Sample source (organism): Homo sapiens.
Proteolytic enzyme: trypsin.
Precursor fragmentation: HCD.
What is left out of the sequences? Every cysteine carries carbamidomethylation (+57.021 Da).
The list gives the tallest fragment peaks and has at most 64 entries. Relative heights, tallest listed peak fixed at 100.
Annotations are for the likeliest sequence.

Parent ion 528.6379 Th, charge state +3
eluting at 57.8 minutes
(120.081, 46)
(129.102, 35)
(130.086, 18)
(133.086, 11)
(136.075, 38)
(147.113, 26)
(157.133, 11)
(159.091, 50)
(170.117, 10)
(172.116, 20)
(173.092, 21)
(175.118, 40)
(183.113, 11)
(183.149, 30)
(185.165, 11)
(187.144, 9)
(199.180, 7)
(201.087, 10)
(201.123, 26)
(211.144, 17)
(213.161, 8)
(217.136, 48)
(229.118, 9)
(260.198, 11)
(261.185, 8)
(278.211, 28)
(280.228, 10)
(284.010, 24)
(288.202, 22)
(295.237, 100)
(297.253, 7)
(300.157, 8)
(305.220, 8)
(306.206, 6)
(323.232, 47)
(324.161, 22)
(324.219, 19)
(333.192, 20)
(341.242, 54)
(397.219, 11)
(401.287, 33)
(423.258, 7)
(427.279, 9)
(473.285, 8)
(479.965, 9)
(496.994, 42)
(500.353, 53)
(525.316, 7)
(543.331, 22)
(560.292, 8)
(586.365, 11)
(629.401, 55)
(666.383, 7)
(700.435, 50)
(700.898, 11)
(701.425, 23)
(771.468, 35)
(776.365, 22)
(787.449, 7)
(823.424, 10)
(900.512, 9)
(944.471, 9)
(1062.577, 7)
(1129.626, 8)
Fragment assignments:
- 175.12: y1 +R
- 288.20: y2 +L
- 401.29: y3 +I
- 500.35: y4 +V
- 629.40: y5 +E
- 700.44: y6 +A
- 771.47: y7 +A
- 900.51: y8 +E
- 1129.63: y11 +SAA
- 229.12: b2 +Q[Deamidated]V
- 666.38: b7-H2O
- 201.12: a2
- 300.16: int. AEV
Candidate: Q[Deamidated]VLLSAAEAAEVILR
Probability: 99%
Molecular formula: C70H122N18O23; Calculated monoisotopic mass: 1582.8930 Da; Share of listed intensity explained: 26%; From protein: T-complex protein 1 subunit beta (CCT2, P78371); Stretches of unproven order: Q1-V2, S5-A7